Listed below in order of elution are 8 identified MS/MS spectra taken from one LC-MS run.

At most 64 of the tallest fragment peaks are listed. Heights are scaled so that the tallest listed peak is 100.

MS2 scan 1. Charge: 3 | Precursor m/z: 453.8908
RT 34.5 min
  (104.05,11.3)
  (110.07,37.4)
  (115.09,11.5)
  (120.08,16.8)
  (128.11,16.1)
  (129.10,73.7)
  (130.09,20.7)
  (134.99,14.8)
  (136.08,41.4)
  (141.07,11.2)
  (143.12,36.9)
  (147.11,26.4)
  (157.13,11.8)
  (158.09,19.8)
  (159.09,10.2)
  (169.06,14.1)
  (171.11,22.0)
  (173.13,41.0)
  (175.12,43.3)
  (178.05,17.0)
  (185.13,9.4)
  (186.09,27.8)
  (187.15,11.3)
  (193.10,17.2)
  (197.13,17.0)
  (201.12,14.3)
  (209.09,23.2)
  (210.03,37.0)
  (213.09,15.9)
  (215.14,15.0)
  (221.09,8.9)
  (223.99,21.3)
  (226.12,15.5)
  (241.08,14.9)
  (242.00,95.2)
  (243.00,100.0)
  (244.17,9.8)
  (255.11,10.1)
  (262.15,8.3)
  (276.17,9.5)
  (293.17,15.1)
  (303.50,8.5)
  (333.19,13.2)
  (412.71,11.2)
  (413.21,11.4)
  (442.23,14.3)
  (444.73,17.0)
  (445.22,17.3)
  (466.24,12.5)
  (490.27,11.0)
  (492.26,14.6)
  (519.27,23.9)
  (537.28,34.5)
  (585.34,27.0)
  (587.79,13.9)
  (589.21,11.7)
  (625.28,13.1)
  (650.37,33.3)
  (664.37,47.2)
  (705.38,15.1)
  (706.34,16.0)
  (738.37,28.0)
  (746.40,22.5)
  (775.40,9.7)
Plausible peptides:
1. ANAYGHGAVWSAR (0.99)
Calculated monoisotopic mass: 1358.6480 Da
Share of listed intensity explained: 20%
Fragment matches: 110.07 [immonium H] | 136.08 [immonium Y] | 158.09 [a2] | 159.09 [immonium W] | 169.06 [b2-NH3] | 175.12 [y1] | 186.09 [b2] | 333.19 [y3] | 442.23 [y8++] | 519.27 [y4] | 587.79 [y11++] | 746.40 [y7]

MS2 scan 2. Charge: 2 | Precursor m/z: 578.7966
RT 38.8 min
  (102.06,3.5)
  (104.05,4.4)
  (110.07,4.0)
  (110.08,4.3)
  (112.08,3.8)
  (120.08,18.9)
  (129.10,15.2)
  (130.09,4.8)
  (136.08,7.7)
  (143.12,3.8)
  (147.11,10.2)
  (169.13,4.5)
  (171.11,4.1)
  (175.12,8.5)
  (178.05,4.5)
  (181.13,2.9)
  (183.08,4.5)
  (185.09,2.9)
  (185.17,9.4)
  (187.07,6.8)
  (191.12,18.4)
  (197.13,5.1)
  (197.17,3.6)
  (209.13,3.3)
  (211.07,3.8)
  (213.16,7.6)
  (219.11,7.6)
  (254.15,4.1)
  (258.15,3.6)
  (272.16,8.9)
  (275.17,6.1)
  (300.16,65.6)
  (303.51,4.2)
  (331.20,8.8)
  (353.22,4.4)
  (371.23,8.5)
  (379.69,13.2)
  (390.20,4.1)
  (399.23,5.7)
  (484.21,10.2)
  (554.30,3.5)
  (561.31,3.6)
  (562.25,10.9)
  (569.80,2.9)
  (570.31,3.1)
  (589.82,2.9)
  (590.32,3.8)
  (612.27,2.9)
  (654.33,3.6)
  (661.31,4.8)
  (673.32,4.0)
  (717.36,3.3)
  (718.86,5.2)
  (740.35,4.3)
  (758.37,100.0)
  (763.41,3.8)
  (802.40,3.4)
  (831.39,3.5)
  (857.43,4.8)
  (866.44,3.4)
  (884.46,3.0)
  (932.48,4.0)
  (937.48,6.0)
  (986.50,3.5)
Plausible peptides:
1. ADLVPVGDDQK (0.99)
Calculated monoisotopic mass: 1155.5772 Da
Share of listed intensity explained: 62%
Fragment matches: 129.10 [y1-H2O] | 130.09 [y1-NH3] | 147.11 [y1] | 169.13 [int. VP-CO] | 185.17 [int. LV-CO] | 187.07 [b2] | 197.13 [int. VP] | 213.16 [int. LV] | 254.15 [int. PVG] | 258.15 [y2-NH3] | 272.16 [a3] | 275.17 [y2] | 300.16 [b3] | 353.22 [int. VPVG] | 371.23 [a4] | 379.69 [y7++] | 390.20 [y3] | 399.23 [b4] | 484.21 [int. PVGDD] | 562.25 [y5] | 569.80 [prec-H2O++] | 612.27 [int. PVGDDQ] | 661.31 [y6] | 758.37 [y7] | 857.43 [y8]

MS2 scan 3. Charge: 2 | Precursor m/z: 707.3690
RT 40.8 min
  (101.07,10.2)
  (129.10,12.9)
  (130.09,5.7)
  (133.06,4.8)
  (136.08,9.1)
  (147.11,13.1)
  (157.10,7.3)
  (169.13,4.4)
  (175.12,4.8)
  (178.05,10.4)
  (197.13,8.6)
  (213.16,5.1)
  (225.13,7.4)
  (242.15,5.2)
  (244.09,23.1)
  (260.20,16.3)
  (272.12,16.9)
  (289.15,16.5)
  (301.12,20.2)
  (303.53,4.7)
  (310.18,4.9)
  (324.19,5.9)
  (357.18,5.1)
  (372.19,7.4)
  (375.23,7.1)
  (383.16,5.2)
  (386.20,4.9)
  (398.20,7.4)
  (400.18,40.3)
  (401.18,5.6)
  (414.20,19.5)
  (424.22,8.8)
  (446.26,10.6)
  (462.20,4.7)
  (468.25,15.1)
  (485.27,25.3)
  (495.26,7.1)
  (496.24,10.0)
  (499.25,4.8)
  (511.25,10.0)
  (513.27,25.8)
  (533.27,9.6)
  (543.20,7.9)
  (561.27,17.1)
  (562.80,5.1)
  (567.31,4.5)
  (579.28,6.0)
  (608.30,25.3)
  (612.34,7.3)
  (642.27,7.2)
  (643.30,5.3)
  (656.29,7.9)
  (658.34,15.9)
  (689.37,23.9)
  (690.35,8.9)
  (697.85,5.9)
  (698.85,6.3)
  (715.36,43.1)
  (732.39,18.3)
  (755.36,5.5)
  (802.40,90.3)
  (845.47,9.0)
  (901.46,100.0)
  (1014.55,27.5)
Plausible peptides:
1. VGDQIVSGPDADIK (0.99)
Calculated monoisotopic mass: 1412.7147 Da
Share of listed intensity explained: 66%
Fragment matches: 101.07 [immonium Q] | 129.10 [a2] | 130.09 [y1-NH3] | 147.11 [y1] | 157.10 [b2] | 213.16 [int. IV] | 242.15 [int. QI] | 244.09 [int. DQ] | 260.20 [y2] | 272.12 [b3] | 301.12 [int. GDQ] | 357.18 [int. DQI] | 372.19 [a4] | 375.23 [y3] | 383.16 [b4-NH3] | 400.18 [b4] | 414.20 [int. GDQI] | 446.26 [y4] | 485.27 [a5] | 495.26 [b5-H2O] | 496.24 [b5-NH3] | 513.27 [b5] | 562.80 [y11-H2O++] | 612.34 [b6] | 658.34 [y6] | 698.85 [prec-NH3++] | 715.36 [y7] | 802.40 [y8] | 901.46 [y9] | 1014.55 [y10]

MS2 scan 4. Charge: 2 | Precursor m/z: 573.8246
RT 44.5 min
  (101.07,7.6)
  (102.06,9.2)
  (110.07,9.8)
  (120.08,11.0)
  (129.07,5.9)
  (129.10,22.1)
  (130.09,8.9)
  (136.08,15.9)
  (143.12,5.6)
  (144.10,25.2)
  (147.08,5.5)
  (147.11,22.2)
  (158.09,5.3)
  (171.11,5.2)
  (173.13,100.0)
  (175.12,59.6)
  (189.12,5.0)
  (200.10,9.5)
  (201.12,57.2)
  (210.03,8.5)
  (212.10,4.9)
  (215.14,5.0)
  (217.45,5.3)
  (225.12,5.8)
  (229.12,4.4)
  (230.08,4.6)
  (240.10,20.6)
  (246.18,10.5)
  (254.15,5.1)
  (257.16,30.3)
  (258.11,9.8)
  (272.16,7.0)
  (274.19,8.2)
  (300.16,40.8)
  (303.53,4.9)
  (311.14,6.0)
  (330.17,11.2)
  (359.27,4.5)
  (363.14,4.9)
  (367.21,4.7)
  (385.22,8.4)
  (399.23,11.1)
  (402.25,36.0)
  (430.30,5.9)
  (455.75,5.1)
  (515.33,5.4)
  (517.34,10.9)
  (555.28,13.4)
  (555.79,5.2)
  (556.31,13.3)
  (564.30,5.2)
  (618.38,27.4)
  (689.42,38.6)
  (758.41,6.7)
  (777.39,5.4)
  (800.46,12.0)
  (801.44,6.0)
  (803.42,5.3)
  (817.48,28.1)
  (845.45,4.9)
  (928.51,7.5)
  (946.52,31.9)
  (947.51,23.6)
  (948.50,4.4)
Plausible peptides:
1. SLEQATSALVK (0.99)
Calculated monoisotopic mass: 1145.6292 Da
Share of listed intensity explained: 50%
Fragment matches: 101.07 [immonium Q] | 102.06 [immonium E] | 129.10 [y1-H2O] | 130.09 [y1-NH3] | 147.11 [y1] | 173.13 [a2] | 200.10 [int. QA] | 201.12 [b2] | 240.10 [int. EQ-H2O] | 246.18 [y2] | 254.15 [int. SAL-H2O] | 258.11 [int. EQ] | 272.16 [int. SAL] | 330.17 [b3] | 359.27 [y3] | 430.30 [y4] | 618.38 [y6] | 689.42 [y7] | 800.46 [y8-NH3] | 817.48 [y8] | 928.51 [y9-H2O] | 946.52 [y9]

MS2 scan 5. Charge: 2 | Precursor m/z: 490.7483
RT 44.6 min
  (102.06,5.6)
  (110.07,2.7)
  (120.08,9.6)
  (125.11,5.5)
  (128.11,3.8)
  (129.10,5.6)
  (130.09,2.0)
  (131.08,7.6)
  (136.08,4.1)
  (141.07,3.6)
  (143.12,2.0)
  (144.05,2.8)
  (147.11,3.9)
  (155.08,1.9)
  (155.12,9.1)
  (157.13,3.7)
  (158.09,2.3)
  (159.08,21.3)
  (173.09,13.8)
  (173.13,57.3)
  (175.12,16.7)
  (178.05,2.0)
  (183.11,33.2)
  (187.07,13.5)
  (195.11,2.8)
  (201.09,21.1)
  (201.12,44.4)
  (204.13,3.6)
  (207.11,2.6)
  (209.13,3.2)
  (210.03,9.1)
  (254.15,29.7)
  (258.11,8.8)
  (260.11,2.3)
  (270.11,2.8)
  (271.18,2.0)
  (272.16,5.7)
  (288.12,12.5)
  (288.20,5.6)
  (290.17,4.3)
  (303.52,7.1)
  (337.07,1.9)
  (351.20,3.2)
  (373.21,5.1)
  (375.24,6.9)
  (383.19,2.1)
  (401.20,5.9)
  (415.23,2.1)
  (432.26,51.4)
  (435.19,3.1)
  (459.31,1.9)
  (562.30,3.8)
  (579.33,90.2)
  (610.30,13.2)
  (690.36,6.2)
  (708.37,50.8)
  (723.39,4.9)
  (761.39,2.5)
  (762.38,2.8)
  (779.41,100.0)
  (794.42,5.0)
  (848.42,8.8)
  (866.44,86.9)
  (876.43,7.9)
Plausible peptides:
1. GEAIGMAFGK (0.90)
Calculated monoisotopic mass: 979.4797 Da
Share of listed intensity explained: 12%
Fragment matches: 102.06 [immonium E] | 120.08 [immonium F] | 129.10 [y1-H2O] | 130.09 [y1-NH3] | 147.11 [y1] | 159.08 [a2] | 187.07 [b2] | 204.13 [y2] | 258.11 [b3] | 351.20 [y3] | 610.30 [y6] | 723.39 [y7] | 794.42 [y8]

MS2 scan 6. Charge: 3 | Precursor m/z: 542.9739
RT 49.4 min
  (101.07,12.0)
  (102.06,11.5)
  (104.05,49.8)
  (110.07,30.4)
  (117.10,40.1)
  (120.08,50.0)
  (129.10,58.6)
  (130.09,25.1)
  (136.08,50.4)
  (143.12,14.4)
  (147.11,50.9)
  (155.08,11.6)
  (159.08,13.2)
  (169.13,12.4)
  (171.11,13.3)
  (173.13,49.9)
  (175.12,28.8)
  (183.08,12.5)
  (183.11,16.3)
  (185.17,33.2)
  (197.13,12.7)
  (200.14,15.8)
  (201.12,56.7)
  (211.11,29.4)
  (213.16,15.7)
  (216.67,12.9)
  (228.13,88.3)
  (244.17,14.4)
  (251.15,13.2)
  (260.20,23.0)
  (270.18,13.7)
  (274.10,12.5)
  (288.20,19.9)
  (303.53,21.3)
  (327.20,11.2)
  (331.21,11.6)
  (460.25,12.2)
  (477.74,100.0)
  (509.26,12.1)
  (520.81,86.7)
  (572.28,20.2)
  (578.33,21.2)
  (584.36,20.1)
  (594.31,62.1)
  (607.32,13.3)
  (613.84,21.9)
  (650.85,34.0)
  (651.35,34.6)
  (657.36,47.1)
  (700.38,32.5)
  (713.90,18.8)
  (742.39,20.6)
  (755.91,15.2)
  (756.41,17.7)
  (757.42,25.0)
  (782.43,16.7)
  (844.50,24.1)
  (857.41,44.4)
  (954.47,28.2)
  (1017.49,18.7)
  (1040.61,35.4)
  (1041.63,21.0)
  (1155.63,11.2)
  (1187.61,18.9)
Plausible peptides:
1. ISLSADPVEEIKVAR (0.99)
Calculated monoisotopic mass: 1625.8988 Da
Share of listed intensity explained: 25%
Fragment matches: 102.06 [immonium E] | 173.13 [a2] | 175.12 [y1] | 183.11 [b2-H2O] | 201.12 [b2] | 274.10 [int. SAD] | 520.81 [y9++] | 578.33 [y10++] | 613.84 [y11++] | 657.36 [y12++] | 713.90 [y13++] | 757.42 [y14++] | 844.50 [y7] | 1040.61 [y9]

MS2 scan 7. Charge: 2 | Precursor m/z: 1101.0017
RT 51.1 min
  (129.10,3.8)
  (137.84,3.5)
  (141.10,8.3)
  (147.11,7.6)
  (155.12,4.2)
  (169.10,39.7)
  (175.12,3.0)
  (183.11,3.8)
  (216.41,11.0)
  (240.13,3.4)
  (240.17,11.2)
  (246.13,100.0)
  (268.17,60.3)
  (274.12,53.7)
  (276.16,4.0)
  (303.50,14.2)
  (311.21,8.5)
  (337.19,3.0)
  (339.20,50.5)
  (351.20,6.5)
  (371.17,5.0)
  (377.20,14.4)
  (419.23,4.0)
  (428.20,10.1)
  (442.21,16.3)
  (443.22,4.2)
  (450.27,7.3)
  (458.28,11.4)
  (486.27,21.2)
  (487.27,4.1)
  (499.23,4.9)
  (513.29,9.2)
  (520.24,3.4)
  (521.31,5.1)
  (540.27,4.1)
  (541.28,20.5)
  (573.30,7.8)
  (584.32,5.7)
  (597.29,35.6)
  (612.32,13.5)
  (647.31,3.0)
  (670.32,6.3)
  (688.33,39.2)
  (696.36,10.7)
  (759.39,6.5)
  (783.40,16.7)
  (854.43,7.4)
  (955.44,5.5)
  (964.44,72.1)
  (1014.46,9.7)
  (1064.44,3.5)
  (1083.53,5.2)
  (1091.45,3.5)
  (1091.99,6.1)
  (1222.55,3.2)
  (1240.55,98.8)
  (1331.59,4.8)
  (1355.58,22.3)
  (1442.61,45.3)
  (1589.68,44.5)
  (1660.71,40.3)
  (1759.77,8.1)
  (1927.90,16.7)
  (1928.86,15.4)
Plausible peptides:
1. C[Carbamidomethyl]IPAVAFSDPEC[Carbamidomethyl]ASVGYTEK (0.99)
Calculated monoisotopic mass: 2199.9817 Da
Share of listed intensity explained: 81%
Fragment matches: 129.10 [y1-H2O] | 141.10 [int. PA-CO] | 147.11 [y1] | 169.10 [int. PA] | 246.13 [a2] | 268.17 [int. PAV] | 274.12 [b2] | 276.16 [y2] | 339.20 [int. PAVA] | 371.17 [b3] | 377.20 [y3] | 442.21 [b4] | 486.27 [int. PAVAF] | 513.29 [a5] | 540.27 [y4] | 541.28 [b5] | 573.30 [int. PAVAFS] | 584.32 [a6] | 597.29 [y5] | 612.32 [b6] | 696.36 [y6] | 759.39 [b7] | 783.40 [y7] | 854.43 [y8] | 955.44 [y18-H2O++] | 964.44 [y18++] | 1014.46 [y9] | 1091.99 [prec-H2O++] | 1222.55 [y11-H2O] | 1240.55 [y11] | 1355.58 [y12] | 1442.61 [y13] | 1589.68 [y14] | 1660.71 [y15] | 1759.77 [y16] | 1927.90 [y18]

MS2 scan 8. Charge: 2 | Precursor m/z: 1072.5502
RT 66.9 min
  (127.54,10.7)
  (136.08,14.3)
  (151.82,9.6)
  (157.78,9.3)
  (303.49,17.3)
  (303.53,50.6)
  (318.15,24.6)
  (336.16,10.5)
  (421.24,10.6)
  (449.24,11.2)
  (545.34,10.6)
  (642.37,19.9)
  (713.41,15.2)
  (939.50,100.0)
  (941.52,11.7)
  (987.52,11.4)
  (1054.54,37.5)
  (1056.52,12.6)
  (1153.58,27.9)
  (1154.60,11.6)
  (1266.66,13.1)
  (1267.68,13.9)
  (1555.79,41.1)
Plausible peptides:
1. ATYLQDWLVDPEAPLAWR (0.90)
Calculated monoisotopic mass: 2143.0738 Da
Share of listed intensity explained: 58%
Fragment matches: 136.08 [immonium Y] | 318.15 [b3-H2O] | 336.16 [b3] | 421.24 [a4] | 449.24 [b4] | 642.37 [y5] | 713.41 [y6] | 939.50 [y8] | 1054.54 [y9] | 1153.58 [y10] | 1266.66 [y11]

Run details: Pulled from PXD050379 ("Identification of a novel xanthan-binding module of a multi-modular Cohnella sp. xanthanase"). The material is from Cohnella sp. Experimental condition: strain: 56 VKM B-36720; genome: JAZDQE000000000; material: culture supernatant (secretome); extract: in-gel tryptic digest. Peptides were generated by digestion with trypsin. MS/MS on Q Exactive HF, fragmentation by HCD.